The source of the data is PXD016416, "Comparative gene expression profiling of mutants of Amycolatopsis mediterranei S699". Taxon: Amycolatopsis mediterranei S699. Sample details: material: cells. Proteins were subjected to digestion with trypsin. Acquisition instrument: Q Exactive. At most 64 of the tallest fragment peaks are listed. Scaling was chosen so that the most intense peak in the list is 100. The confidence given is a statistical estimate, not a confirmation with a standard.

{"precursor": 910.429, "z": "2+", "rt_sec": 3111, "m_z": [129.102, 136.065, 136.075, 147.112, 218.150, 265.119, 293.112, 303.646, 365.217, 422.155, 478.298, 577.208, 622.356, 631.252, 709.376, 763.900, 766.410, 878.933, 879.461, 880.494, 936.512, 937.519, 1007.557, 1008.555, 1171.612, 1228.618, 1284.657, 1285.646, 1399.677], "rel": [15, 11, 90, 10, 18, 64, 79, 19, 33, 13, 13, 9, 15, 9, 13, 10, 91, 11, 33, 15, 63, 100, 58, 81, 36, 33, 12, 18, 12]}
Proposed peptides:
1. YEENGGYAGIGSGSLFAK	0.99
Monoisotopic mass: 1818.8424 Da
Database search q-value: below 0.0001
Protein match: Proteasome subunit beta (prcB, A0A9R0NZH1)
Taxon: Amycolatopsis mediterranei
Observed mass: 1818.843 Da
Residues whose order the peaks leave open: Y1-E2, G5-Y7, G9-I10, G11-S12, G13-S14
Labelled peaks: {"y1-H2O": 129.102, "Imm-Y": 136.075, "y1": 147.112, "y2": 218.150, "a2": 265.119, "b2": 293.112, "y3": 365.217, "b3": 422.155, "y4": 478.298, "y6": 622.356, "y8": 766.410, "y10": 936.512, "y11": 1007.557, "y14": 1284.657}